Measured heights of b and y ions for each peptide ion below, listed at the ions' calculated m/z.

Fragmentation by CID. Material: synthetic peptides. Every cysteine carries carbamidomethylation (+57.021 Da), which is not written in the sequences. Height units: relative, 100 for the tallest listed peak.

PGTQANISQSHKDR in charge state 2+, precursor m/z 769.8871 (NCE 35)
(256.129) 8 b3
(290.146) 11 y2
(384.188) 7 b4
(418.241) 14 y3
(429.215) 4 y7 2+
(455.225) 8 b5
(555.300) 9 y4
(561.270) 2 b11 2+
(569.268) 9 b6
(578.297) 3 y10 2+
(625.318) 7 b12 2+
(642.332) 35 y5
(682.352) 19 b7
(682.831) 2 b13 2+
(692.850) 6 y12 2+
(721.361) 12 y13 2+
(769.384) 5 b8
(857.422) 100 y7
(897.442) 11 b9
(970.506) 30 y8
(984.474) 2 b10
(1084.549) 28 y9
(1121.533) 22 b11
(1155.587) 18 y10
(1249.628) 19 b12
(1283.645) 2 y11
(1364.655) 31 b13

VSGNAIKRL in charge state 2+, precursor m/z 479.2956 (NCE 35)
(187.108) 6 b2
(288.203) 12 y2
(300.713) 2 y5 2+
(358.172) 10 b4
(386.245) 47 y7 2+
(413.748) 29 b8 2+
(416.298) 19 y3
(429.209) 3 b5
(429.761) 100 y8 2+
(529.382) 21 y4
(542.293) 3 b6
(600.419) 15 y5
(670.388) 1 b7
(714.462) 4 y6
(771.484) 16 y7
(858.516) 7 y8

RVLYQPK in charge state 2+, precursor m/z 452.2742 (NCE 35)
(147.113) 2 y1
(244.166) 36 y2
(330.695) 3 b5 2+
(369.261) 4 b3
(532.324) 12 b4
(535.287) 1 y4
(648.372) 1 y5
(660.383) 100 b5
(747.440) 2 y6

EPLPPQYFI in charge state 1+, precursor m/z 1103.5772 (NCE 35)
(667.345) 3 y5
(764.398) 100 y6
(825.414) 9 b7
(877.482) 8 y7
(972.483) 12 b8

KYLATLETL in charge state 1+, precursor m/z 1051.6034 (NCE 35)
(405.250) 7 b3
(476.287) 15 b4
(576.324) 2 y5
(577.334) 17 b5
(647.361) 6 y6
(690.419) 58 b6
(760.445) 6 y7
(819.461) 100 b7
(920.509) 88 b8
(923.508) 8 y8

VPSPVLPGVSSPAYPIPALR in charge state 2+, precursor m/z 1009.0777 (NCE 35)
(381.213) 5 b4
(456.293) 7 y4
(480.282) 3 b5
(593.366) 19 b6
(666.430) 17 y6
(712.898) 20 y14 2+
(747.440) 2 b8
(769.440) 11 y15 2+
(818.975) 1 y16 2+
(829.493) 4 y7
(846.508) 9 b9
(867.501) 18 y17 2+
(911.017) 5 y18 2+
(933.540) 2 b10
(959.543) 7 y19 2+
(997.583) 14 y9
(1084.615) 9 y10
(1171.647) 23 y11
(1188.662) 1 b13
(1270.715) 3 y12
(1327.737) 4 y13
(1351.726) 6 b14
(1424.790) 100 y14
(1537.874) 8 y15
(1561.862) 4 b16
(1733.995) 1 y17
(1821.027) 2 y18

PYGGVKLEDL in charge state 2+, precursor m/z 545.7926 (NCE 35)
(247.129) 8 y2
(261.123) 27 b2
(301.668) 3 b6 2+
(318.145) 6 b3
(358.211) 4 b7 2+
(375.166) 2 b4
(376.171) 4 y3
(387.224) 2 y7 2+
(415.735) 12 y8 2+
(422.732) 4 b8 2+
(474.235) 20 b5
(480.245) 80 b9 2+
(489.255) 32 y4
(497.266) 3 y9 2+
(602.330) 5 b6
(617.350) 12 y5
(715.414) 7 b7
(716.419) 4 y6
(773.440) 6 y7
(830.462) 100 y8
(844.456) 14 b8
(959.483) 8 b9
(993.525) 16 y9

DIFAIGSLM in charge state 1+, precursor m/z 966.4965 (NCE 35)
(376.187) 4 b3
(447.224) 13 b4
(520.280) 5 y5
(560.308) 18 b5
(591.317) 7 y6
(617.329) 11 b6
(704.361) 29 b7
(738.385) 10 y7
(817.445) 100 b8
(851.470) 7 y8

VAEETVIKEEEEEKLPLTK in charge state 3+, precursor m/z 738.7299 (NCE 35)
(248.160) 4 y2
(300.155) 4 b3
(350.242) 2 y6 2+
(361.245) 2 y3
(414.763) 4 y7 2+
(429.198) 4 b4
(458.297) 25 y4
(479.284) 2 y8 2+
(500.271) 2 b9 2+
(530.246) 4 b5
(543.806) 10 y9 2+
(564.793) 2 b10 2+
(571.381) 14 y5
(608.327) 8 y10 2+
(629.314) 7 b6
(672.848) 13 y11 2+
(693.835) 4 b12 2+
(699.476) 13 y6
(742.398) 1 b7
(758.357) 2 b13 2+
(793.438) 46 y13 2+
(822.404) 3 b14 2+
(828.519) 7 y7
(842.972) 20 y14 2+
(870.493) 3 b8
(878.946) 9 b15 2+
(893.496) 53 y15 2+
(958.017) 54 y16 2+
(984.015) 3 b17 2+
(999.536) 4 b9
(1022.538) 100 y17 2+
(1034.538) 6 b18 2+
(1058.057) 36 y18 2+
(1086.604) 3 y9
(1128.578) 8 b10
(1215.647) 2 y10
(1257.621) 3 b11
(1344.689) 3 y11
(1386.663) 3 b12
(1472.784) 1 y12
(1515.706) 3 b13